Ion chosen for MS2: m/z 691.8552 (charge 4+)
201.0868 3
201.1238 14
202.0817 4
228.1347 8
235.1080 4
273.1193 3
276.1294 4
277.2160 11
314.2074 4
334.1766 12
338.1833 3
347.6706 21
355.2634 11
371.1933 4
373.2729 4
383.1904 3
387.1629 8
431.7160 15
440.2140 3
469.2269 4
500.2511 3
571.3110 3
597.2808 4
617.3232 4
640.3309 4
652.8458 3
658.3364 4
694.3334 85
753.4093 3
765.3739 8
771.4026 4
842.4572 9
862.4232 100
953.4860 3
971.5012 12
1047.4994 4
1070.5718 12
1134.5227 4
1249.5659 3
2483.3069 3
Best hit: SLIEQSLAEVYAVINSGQPAPQMYR (confidence 99%)
Elemental formula: C122H194N32O39S
Theoretical neutral mass: 2763.3902 Da
Precursor error: +0.6 ppm
Explained intensity: 88%
Bond coverage: 15 of 24
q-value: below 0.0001
Protein match: Toluene tolerance family protein (Pden_2034, A1B3N2)
Species: Paracoccus denitrificans
Observed mass: 2763.392 Da
Order not shown by the fragments: S1-L2, E4-Q5, L7-A8, Y11-N15, G17-Q18, Y24-R25
Fragment ions: internal-AE at 201.0868 | b2 at 201.1238 | internal-NS at 202.0817 | internal-IN at 228.1347 | internal-YA at 235.1080 | internal-SGQ at 273.1193 | b3 at 314.2074 | internal-VYA at 334.1766 | y2 at 338.1833 | y5^2 at 347.6706 | internal-IEQ at 371.1933 | y6^2 at 383.1904 | internal-NSGQ at 387.1629 | y7^2 at 431.7160 | y3 at 469.2269 | b5 at 571.3110 | y4 at 597.2808 | b6-H2O at 640.3309 | b6 at 658.3364 | y5 at 694.3334 | b7-H2O at 753.4093 | y6 at 765.3739 | b8 at 842.4572 | y7 at 862.4232 | b9-H2O at 953.4860 | b9 at 971.5012 | y9 at 1047.4994 | b10 at 1070.5718 | y10 at 1134.5227

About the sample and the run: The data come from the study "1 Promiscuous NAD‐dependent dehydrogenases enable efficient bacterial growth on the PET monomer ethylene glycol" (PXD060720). The origin of the sample is Paracoccus denitrificans SD1. Conditions of this sample: material: cells. Proteolysis: trypsin. Fragment spectra were generated by HCD and measured on Orbitrap Exploris 480.